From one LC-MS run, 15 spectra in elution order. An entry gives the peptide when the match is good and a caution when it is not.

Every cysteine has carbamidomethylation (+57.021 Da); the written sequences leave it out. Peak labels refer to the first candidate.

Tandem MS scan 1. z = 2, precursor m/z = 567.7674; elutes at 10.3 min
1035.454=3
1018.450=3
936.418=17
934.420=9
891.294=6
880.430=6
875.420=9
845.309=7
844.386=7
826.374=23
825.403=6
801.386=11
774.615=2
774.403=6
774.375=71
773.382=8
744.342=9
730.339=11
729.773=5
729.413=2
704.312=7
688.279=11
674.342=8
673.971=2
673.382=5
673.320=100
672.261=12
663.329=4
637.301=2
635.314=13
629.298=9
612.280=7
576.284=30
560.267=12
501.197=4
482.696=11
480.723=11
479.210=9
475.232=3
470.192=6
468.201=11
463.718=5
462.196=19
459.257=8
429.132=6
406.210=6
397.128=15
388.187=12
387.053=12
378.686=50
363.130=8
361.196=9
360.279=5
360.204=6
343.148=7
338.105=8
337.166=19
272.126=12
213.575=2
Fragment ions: {"337.166": "y6^2", "343.148": "b3-H2O", "360.204": "y3", "378.686": "y7-H2O^2", "462.196": "b4", "475.232": "y4", "576.284": "y5", "673.320": "y6", "774.375": "y7", "934.420": "y8", "1035.454": "y9"}
Top candidate: VTCTPTN[+0.9840]GQR (0.95)

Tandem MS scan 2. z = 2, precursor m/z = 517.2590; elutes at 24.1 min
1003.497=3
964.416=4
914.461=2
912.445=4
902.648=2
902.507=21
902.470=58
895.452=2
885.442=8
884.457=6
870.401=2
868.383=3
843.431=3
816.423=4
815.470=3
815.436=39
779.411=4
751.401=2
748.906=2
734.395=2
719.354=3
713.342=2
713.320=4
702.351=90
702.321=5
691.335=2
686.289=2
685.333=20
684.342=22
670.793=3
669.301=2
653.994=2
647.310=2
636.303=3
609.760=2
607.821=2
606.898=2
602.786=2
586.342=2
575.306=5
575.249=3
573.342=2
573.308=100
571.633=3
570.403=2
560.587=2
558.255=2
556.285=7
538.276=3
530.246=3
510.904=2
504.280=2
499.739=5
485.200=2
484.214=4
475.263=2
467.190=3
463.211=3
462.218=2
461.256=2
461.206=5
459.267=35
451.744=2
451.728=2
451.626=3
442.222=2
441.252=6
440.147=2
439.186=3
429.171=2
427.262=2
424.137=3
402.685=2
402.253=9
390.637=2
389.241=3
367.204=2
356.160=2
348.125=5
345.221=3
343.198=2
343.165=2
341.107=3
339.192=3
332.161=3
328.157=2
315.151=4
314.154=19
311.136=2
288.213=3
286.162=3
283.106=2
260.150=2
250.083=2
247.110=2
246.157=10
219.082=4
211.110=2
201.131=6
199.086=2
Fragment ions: {"219.082": "b2", "246.157": "y2", "314.154": "b3-H2O", "332.161": "b3", "343.165": "y7-NH3^2", "345.221": "y3", "459.267": "y5", "461.206": "b4", "556.285": "y6-NH3", "573.308": "y6", "575.249": "b5", "684.342": "y7-H2O", "685.333": "y7-NH3", "702.351": "y7", "815.436": "y8"}
Top candidate: M[+15.9949]ALENGGVGR[+14.0157] (0.90)

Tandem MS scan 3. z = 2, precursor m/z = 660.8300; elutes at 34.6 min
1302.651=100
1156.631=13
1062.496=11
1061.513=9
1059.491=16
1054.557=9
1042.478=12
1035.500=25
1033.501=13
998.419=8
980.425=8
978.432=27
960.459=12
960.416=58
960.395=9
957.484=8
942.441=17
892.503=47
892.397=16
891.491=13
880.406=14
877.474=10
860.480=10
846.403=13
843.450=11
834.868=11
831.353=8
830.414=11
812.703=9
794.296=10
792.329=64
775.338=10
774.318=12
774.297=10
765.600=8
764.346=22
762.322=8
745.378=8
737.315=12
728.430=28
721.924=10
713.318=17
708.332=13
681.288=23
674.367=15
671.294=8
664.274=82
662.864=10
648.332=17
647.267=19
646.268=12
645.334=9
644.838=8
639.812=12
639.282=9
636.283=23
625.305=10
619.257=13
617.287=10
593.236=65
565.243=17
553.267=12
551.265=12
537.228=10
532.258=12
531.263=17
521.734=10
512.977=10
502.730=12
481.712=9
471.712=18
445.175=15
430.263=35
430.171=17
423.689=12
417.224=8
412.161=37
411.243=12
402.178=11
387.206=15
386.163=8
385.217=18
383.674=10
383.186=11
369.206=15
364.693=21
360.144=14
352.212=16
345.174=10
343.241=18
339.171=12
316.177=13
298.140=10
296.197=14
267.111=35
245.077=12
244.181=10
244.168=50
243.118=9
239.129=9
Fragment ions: {"244.168": "y2", "267.111": "b2", "402.178": "a3", "412.161": "b3-H2O", "430.171": "b3", "430.263": "y4", "565.243": "a4", "593.236": "b4", "646.268": "b5-H2O", "664.274": "b5", "728.430": "y7", "774.318": "b6-H2O", "792.329": "b6", "891.491": "y8", "960.416": "b8-H2O", "978.432": "b8", "1054.557": "y9", "1059.491": "b9-H2O"}
Top candidate: [+27.9949]-HTYYAQVSVPK (0.80); HT[+27.9949]YYAQVSVPK (0.10)
Same sequence; the site is what is uncertain.

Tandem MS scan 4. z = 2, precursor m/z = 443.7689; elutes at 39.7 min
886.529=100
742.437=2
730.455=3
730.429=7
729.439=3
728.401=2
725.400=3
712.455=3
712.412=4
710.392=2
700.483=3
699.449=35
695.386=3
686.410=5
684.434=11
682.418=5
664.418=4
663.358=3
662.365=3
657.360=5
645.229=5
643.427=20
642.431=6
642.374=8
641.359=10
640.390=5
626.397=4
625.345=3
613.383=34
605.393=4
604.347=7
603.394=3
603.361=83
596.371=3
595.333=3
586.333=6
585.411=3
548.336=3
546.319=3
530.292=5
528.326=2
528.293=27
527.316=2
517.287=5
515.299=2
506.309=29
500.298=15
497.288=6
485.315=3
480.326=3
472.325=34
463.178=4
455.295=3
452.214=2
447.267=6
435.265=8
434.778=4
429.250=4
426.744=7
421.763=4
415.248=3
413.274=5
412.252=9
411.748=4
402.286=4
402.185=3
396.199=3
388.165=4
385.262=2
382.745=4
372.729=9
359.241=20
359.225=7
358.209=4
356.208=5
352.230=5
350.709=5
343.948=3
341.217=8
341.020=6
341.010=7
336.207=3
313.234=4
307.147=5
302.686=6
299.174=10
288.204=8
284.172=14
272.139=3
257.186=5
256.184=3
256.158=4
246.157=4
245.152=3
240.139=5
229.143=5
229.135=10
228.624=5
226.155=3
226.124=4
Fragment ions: {"246.157": "y2", "284.172": "b2", "359.241": "y3", "429.250": "int(MLIA)", "455.295": "y4-NH3", "472.325": "y4", "500.298": "a4", "528.293": "b4", "586.333": "y5-NH3", "603.361": "y5", "695.386": "b6-NH3", "712.412": "b6", "742.437": "y6-NH3", "886.529": "parent"}
Top candidate: [+27.9949]-VRMLIAR (0.85)

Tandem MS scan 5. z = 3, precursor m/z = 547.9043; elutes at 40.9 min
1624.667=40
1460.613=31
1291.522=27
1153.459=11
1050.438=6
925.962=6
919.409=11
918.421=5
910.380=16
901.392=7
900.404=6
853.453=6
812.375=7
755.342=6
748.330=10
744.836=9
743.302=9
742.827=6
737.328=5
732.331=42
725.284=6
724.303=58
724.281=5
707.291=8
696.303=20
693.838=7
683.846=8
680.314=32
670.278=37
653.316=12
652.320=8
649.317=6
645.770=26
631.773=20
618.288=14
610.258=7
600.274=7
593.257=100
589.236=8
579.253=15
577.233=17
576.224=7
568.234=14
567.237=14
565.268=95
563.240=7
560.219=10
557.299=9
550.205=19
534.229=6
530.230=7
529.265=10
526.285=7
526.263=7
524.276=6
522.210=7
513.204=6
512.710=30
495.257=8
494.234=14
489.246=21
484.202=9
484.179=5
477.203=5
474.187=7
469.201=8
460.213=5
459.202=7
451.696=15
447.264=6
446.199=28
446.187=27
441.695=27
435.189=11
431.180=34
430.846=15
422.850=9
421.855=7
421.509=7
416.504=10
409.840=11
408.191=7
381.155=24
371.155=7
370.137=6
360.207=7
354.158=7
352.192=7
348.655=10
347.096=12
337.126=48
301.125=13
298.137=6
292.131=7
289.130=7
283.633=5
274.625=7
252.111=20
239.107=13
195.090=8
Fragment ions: {"195.090": "b3^2", "239.107": "y2", "252.111": "b2", "352.192": "y3", "371.155": "b3-H2O", "381.155": "int(NEH)", "446.187": "b4", "489.246": "y4", "494.234": "int(NEHL)", "512.710": "b8^2", "568.234": "b9-H2O^2", "576.224": "b5-NH3", "577.233": "b9^2", "593.257": "b5", "600.274": "y5-H2O", "618.288": "y5", "645.770": "b10^2", "696.303": "a6", "724.303": "b6", "732.331": "y6", "900.404": "y7-H2O", "901.392": "y7-NH3", "910.380": "b7", "918.421": "y7", "1153.459": "b9", "1460.613": "b12"}
Top candidate: HNHGFMWNEHLGY (0.99)

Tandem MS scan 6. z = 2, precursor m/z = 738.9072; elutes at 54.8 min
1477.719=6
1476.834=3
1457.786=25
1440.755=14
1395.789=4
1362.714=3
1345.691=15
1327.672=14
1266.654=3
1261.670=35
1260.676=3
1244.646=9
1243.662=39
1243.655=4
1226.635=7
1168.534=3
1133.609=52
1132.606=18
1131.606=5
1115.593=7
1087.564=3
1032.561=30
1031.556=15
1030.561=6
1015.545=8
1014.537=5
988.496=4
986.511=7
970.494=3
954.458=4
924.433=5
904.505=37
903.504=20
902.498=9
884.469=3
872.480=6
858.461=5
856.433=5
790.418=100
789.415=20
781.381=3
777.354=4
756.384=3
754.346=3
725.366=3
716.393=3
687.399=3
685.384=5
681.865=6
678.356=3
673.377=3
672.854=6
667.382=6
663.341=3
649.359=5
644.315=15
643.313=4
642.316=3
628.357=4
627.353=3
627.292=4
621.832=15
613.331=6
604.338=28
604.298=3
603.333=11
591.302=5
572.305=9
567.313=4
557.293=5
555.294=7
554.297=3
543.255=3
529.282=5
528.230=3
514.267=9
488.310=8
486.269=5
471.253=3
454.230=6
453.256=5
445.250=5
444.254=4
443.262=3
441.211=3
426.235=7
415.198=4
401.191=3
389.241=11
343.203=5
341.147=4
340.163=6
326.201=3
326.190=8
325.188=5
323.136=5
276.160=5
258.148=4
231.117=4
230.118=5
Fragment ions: {"258.148": "y2-H2O", "276.160": "y2", "325.188": "b3-H2O", "343.203": "b3", "389.241": "y3", "415.198": "int(IWD)", "426.235": "b4-H2O", "444.254": "b4", "567.313": "y9^2", "672.854": "y11-H2O^2", "681.865": "y11^2", "986.511": "b8", "1015.545": "y8-NH3", "1032.561": "y8", "1087.564": "b9", "1115.593": "y9-H2O", "1133.609": "y9", "1243.662": "y10-H2O", "1244.646": "y10-NH3", "1261.670": "y10", "1345.691": "y11-NH3", "1362.714": "y11"}
Top candidate: LTQTKIWDTIEK selected as M+1 (0.99)

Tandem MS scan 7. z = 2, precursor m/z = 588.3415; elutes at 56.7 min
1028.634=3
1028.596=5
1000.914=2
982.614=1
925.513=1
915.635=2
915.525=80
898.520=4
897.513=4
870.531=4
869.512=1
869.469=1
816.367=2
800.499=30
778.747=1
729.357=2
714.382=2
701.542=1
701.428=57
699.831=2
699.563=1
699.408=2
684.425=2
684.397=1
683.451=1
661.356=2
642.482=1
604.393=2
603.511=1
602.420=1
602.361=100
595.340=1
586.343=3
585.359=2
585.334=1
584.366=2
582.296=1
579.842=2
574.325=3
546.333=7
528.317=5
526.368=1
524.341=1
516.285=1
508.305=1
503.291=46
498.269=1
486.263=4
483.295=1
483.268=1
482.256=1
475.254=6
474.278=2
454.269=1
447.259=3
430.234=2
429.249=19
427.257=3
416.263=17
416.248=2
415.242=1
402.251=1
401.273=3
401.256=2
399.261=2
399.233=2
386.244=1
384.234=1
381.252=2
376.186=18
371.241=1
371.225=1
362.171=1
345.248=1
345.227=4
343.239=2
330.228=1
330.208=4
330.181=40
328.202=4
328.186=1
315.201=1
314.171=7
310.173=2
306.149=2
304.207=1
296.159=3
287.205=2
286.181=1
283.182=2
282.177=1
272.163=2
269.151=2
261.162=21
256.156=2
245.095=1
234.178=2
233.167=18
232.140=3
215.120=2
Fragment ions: {"232.140": "y2", "233.167": "a2", "261.162": "b2", "272.163": "int(SAL)", "296.159": "int(S[+27.9949]VV-H2O)", "310.173": "int(LS[+27.9949]V-H2O)", "314.171": "int(S[+27.9949]VV)", "328.186": "int(LS[+27.9949]V)", "328.202": "y3-NH3", "345.227": "y3", "371.225": "int(VSAL)", "376.186": "b3", "399.233": "y4-NH3", "416.263": "y4", "427.257": "int(LS[+27.9949]VV)", "447.259": "a4", "475.254": "b4", "486.263": "y5-NH3", "503.291": "y5", "574.325": "b5", "585.334": "y6-NH3", "602.361": "y6", "684.397": "y7-NH3", "701.428": "y7", "800.499": "y8", "897.513": "y9-H2O", "898.520": "y9-H2O M+1", "915.525": "y9", "1028.596": "y10"}
Top candidate: FLS[+27.9949]VVVSALGR (0.90)

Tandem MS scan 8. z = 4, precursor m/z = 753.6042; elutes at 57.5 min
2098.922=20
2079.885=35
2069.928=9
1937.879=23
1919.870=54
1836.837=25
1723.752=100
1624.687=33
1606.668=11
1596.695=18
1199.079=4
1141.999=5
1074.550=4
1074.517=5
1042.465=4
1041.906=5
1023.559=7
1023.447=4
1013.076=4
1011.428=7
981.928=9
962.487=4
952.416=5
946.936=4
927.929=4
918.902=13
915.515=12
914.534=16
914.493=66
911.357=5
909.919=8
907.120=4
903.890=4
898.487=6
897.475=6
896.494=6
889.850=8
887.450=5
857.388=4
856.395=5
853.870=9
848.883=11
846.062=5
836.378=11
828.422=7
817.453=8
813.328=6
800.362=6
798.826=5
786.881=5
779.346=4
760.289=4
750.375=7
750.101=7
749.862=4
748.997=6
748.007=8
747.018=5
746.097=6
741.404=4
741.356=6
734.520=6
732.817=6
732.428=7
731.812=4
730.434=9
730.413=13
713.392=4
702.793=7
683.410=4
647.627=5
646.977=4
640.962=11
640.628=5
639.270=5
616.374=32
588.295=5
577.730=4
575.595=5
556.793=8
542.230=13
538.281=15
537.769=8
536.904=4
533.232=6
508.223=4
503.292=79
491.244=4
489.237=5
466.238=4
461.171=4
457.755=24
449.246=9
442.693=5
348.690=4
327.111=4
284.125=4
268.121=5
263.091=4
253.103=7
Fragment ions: {"449.246": "y9-NH3^2", "457.755": "y9^2", "503.292": "y5", "537.769": "y10^2", "542.230": "b13^3", "577.730": "b9^2", "588.295": "y11^2", "616.374": "y6", "702.793": "b11^2", "713.392": "y7-NH3", "730.413": "y7", "817.453": "y8", "853.870": "b14-NH3^2", "896.494": "y9-H2O", "897.475": "y9-NH3", "898.487": "y9-NH3 M+1", "909.919": "b15-H2O^2", "911.357": "b7", "914.493": "y9", "918.902": "b15^2", "1074.550": "y10", "1606.668": "b13-H2O", "1624.687": "b13", "1723.752": "b14", "1836.837": "b15", "1919.870": "b16-H2O", "1937.879": "b16", "2079.885": "b17-H2O"}
Top candidate: HN[+0.9840]HGFMWNEHLGYVLTCPSNLGTGLR (0.70); HNHGFMWN[+0.9840]EHLGYVLTCPSNLGTGLR (0.10)
Same sequence; the site is what is uncertain.

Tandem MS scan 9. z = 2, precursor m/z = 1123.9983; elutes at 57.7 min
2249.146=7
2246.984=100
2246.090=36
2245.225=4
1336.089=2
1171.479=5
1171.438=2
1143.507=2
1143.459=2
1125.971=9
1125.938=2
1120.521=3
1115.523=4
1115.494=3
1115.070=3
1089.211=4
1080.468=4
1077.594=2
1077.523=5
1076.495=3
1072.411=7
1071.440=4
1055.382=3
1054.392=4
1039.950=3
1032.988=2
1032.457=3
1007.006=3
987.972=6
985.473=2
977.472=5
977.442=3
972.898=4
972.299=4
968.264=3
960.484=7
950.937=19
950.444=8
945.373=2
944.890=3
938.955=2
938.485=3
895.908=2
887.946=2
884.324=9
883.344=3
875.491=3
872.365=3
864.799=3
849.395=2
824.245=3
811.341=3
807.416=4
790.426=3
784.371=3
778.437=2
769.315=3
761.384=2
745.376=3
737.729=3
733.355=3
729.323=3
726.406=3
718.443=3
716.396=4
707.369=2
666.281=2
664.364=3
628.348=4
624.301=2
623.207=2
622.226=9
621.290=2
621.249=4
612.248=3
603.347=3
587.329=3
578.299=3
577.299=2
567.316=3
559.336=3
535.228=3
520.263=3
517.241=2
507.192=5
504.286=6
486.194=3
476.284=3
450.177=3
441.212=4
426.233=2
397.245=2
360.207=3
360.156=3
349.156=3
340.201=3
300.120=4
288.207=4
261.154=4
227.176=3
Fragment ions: {"450.177": "y3", "504.286": "b5", "507.192": "y4", "587.329": "b6-H2O", "622.226": "y5", "849.395": "b8", "872.365": "y15^2", "884.324": "y7", "944.890": "y16-H2O^2", "945.373": "y16-NH3^2", "977.472": "b9", "1054.392": "y9-H2O", "1055.382": "y9-NH3", "1072.411": "y9", "1115.494": "parent-NH3^2", "1171.479": "y10", "2246.984": "parent"}
Top candidate: GILGYTEDQVVSTDFN[+0.9840]GDCR (0.90)

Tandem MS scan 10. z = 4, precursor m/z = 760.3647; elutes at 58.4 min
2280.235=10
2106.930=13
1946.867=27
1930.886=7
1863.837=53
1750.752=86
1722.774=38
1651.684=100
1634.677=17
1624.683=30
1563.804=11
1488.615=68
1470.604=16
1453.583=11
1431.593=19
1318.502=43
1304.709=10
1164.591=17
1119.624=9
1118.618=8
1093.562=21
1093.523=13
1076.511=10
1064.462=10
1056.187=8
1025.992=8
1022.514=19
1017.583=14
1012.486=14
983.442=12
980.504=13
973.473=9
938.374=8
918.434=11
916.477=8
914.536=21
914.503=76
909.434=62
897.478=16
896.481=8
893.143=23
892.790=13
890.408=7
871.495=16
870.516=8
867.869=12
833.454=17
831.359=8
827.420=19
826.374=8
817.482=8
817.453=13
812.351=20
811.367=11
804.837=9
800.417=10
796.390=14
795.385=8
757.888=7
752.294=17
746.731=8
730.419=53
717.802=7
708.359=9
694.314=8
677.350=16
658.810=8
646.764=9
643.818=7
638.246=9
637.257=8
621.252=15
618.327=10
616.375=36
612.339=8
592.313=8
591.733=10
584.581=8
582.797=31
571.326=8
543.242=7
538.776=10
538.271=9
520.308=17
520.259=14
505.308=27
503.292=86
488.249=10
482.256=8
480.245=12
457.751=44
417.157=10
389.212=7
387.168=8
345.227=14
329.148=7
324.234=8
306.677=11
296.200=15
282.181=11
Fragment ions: {"345.227": "y3", "417.157": "b3", "457.751": "y9^2", "503.292": "y5", "616.375": "y6", "621.252": "b5", "730.419": "y7", "752.294": "b6", "800.417": "y8-NH3", "817.453": "y8", "896.481": "y9-H2O", "897.478": "y9-NH3", "914.503": "y9", "938.374": "b7", "1318.502": "b10", "1431.593": "b11", "1470.604": "b12-H2O", "1488.615": "b12", "1634.677": "b13-NH3", "1651.684": "b13", "1750.752": "b14", "1863.837": "b15", "1946.867": "b16-H2O", "2106.930": "b17-H2O"}
Top candidate: [+27.9949]-HNHGFMWNEHLGYVLTCPSNLGTGLR (0.85)

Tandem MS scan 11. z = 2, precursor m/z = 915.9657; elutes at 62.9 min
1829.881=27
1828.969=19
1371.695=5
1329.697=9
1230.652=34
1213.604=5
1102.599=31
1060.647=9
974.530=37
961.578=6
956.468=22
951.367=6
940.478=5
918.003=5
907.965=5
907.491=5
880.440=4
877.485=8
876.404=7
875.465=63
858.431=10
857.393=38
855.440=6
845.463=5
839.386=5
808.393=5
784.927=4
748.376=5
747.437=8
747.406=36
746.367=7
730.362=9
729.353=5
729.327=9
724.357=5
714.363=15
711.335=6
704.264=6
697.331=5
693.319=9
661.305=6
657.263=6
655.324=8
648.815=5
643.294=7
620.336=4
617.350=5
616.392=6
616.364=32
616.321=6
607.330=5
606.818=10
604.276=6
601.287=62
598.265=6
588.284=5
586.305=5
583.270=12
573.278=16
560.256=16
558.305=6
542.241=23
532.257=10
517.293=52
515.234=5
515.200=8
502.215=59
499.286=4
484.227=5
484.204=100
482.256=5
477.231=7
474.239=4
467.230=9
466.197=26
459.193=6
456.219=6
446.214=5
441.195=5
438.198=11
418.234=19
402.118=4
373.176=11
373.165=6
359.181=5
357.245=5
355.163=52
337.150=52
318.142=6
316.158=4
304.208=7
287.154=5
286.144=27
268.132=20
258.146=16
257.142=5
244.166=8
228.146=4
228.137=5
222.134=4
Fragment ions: {"228.137": "int(VQ)", "258.146": "a3", "268.132": "b3-H2O", "286.144": "b3", "355.163": "b4-H2O", "373.176": "b4", "418.234": "y4", "484.204": "b5-H2O", "499.286": "y5-H2O", "502.215": "b5", "517.293": "y5", "583.270": "b6-H2O", "601.287": "b6", "606.818": "y11-H2O^2", "616.364": "y6", "711.335": "b7-H2O", "729.353": "b7", "747.406": "y7", "808.393": "y15-NH3^2", "839.386": "b8-H2O", "857.393": "b8", "858.431": "y8-NH3", "875.465": "y8", "956.468": "b9", "974.530": "y9", "1102.599": "y10", "1213.604": "y11-NH3", "1230.652": "y11", "1329.697": "y12"}
Top candidate: [+27.9949]-LGSSEVQQVQMVVDGVK (0.90)

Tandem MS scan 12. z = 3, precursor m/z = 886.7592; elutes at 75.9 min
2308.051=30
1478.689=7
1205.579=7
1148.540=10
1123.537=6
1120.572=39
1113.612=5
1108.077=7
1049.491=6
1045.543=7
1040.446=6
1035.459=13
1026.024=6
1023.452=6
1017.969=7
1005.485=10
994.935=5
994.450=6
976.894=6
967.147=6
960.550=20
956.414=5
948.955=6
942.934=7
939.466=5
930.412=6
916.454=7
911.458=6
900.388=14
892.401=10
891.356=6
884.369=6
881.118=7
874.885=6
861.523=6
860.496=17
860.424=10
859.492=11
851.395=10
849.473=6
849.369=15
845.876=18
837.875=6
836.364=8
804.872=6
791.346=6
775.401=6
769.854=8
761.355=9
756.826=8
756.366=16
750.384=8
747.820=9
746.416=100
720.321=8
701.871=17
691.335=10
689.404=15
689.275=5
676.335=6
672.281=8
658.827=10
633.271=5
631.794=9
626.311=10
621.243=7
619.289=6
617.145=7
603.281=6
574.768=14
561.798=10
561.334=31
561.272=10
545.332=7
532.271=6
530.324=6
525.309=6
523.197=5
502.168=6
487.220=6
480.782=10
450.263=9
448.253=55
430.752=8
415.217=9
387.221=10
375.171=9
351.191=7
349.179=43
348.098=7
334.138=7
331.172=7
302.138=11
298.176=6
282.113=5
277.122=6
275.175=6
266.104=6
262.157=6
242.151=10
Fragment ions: {"302.138": "b3", "334.138": "int(GFE)", "375.171": "int(CTL)", "387.221": "a4", "415.217": "b4", "525.309": "b5-H2O", "561.334": "y5", "574.768": "b10^2", "603.281": "b11^2", "631.794": "b12^2", "746.416": "y7", "761.355": "b14-NH3^2", "769.854": "b14^2", "859.492": "y8", "900.388": "b16^2", "960.550": "y9", "1035.459": "b9", "1049.491": "b19^2", "1120.572": "y10", "1148.540": "b10", "1205.579": "b11"}
Top candidate: SVDLKDDDFLGGFECTLGQIVS[+27.9949]SK (0.20); SVDLKDDDFLGGFECTLGQIVSS[+27.9949]K (0.20)
Same sequence; the site is what is uncertain.

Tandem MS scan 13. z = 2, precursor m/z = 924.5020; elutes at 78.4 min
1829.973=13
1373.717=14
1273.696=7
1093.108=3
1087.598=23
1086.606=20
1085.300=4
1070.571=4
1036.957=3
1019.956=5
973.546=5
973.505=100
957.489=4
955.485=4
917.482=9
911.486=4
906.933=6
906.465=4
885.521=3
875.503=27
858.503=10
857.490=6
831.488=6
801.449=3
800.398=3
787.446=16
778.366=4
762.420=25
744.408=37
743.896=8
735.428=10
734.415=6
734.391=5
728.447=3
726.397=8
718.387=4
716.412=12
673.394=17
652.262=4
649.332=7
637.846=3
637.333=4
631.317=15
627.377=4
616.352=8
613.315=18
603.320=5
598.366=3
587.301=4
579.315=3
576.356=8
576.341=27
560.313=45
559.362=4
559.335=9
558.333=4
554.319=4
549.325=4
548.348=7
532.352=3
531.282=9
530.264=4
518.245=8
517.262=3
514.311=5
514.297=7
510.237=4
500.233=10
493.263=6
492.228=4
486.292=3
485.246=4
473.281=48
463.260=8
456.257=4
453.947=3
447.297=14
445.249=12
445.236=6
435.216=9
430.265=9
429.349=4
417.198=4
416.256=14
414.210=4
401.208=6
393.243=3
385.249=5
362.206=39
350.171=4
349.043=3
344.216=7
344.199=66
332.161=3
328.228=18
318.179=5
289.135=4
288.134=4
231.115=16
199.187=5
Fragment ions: none
Top candidate: unidentified

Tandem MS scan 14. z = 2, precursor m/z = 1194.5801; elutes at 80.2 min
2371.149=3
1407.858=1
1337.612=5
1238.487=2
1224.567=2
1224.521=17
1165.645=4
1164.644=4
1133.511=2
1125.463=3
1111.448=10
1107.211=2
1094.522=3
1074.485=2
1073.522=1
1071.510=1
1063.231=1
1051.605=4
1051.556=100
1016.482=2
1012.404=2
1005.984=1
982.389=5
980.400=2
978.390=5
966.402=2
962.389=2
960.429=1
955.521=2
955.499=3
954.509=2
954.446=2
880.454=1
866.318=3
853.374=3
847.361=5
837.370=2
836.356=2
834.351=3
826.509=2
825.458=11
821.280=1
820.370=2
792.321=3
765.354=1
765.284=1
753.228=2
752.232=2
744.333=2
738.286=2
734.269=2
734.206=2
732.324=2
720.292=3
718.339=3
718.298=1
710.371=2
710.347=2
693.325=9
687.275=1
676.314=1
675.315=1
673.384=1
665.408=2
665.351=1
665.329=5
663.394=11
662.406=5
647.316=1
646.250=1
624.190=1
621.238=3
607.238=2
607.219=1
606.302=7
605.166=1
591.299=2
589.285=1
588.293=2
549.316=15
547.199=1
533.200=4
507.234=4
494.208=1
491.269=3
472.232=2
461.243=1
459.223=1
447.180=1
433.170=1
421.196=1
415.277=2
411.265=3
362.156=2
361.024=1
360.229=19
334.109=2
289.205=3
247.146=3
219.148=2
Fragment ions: {"219.148": "a2", "247.146": "b2", "334.109": "int(MDS)", "360.229": "b3", "491.269": "b4", "549.316": "y4", "588.293": "b5-H2O", "606.302": "b5", "662.406": "y5", "675.315": "b6-H2O", "693.325": "b6", "825.458": "y6", "853.374": "b7", "954.509": "y7", "982.389": "b8", "1005.984": "y16-H2O^2", "1051.556": "y8", "1071.510": "y17^2", "1111.448": "b9", "1164.644": "y9", "1165.645": "y9 M+1", "1224.521": "b10", "1337.612": "b11"}
Top candidate: VFIMDSCEELIPEYLNFVR[+14.0157] (0.85)

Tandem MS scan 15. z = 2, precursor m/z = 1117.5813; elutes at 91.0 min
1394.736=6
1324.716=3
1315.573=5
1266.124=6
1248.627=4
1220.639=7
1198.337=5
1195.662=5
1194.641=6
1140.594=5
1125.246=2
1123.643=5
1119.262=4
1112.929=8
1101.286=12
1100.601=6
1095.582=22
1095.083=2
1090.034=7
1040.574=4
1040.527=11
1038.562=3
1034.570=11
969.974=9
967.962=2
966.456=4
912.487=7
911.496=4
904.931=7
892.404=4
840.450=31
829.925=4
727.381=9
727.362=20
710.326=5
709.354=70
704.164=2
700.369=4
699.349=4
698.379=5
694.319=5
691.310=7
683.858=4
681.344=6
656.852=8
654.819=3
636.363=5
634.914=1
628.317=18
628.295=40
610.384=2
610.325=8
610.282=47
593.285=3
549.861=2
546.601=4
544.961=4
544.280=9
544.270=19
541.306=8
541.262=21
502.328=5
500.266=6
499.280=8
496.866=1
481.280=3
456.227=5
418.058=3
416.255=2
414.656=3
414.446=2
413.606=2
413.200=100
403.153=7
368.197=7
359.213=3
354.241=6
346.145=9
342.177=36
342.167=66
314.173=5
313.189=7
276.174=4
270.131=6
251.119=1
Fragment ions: {"313.189": "int(LAQ)", "314.173": "a3", "342.167": "b3", "413.200": "b4", "541.262": "b5", "544.280": "y4", "610.282": "b6-H2O", "628.295": "b6", "709.354": "b7-H2O", "710.326": "b7-NH3", "727.362": "b7", "840.450": "b8", "911.496": "b9", "1040.527": "b10", "1095.582": "y9", "1194.641": "y10", "1394.736": "y12"}
Top candidate: [+27.9949]-EALAQSVLAEVPNQLVSYFK (0.90)

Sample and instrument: Digestion protease: trypsin. MS instrument: timsTOF Pro.